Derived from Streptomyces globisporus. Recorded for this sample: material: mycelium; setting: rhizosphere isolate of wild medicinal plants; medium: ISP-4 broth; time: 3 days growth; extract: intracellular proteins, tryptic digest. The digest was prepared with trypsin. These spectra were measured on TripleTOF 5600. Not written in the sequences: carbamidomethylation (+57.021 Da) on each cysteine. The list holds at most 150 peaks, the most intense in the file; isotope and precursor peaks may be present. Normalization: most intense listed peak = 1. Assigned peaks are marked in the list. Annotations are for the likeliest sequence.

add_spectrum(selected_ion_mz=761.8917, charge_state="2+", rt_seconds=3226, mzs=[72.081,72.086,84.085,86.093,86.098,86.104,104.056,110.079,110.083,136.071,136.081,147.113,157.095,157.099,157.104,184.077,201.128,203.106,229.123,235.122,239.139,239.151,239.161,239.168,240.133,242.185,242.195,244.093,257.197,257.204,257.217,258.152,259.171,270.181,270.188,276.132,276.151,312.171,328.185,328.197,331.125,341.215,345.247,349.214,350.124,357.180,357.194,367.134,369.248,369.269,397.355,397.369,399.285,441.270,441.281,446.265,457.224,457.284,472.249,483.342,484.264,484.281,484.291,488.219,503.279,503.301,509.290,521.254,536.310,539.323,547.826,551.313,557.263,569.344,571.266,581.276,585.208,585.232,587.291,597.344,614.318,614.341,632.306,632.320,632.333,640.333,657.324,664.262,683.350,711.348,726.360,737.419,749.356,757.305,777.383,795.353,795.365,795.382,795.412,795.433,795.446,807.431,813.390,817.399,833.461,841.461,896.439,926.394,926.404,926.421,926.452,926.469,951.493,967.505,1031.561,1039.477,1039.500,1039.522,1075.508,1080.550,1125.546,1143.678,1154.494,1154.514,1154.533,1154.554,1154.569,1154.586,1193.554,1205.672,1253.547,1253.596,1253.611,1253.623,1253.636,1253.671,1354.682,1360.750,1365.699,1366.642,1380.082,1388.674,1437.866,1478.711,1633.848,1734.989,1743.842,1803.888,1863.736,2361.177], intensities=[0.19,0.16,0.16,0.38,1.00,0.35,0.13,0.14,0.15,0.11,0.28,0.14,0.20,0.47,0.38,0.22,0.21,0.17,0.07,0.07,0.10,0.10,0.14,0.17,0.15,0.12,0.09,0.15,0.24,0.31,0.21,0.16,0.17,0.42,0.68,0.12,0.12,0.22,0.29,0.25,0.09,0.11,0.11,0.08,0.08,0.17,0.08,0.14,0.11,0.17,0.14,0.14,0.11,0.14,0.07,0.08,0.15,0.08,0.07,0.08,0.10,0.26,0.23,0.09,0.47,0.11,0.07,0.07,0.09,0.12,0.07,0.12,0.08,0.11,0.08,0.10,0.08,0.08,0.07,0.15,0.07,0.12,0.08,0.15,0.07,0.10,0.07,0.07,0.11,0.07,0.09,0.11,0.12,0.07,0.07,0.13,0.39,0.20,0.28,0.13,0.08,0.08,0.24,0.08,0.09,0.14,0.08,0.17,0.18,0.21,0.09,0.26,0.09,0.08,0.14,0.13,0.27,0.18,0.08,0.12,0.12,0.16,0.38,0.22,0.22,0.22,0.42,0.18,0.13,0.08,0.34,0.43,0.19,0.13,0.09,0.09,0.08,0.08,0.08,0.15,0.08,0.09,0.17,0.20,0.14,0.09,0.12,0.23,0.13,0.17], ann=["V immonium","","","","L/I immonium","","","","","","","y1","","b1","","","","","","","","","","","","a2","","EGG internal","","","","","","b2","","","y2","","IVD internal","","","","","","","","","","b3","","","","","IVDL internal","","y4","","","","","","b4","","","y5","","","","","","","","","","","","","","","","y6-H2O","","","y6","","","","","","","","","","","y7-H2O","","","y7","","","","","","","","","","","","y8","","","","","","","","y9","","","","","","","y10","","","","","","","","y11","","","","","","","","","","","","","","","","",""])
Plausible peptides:
#1 [+43.0058]-LIVDLMYEGGLEK [80%]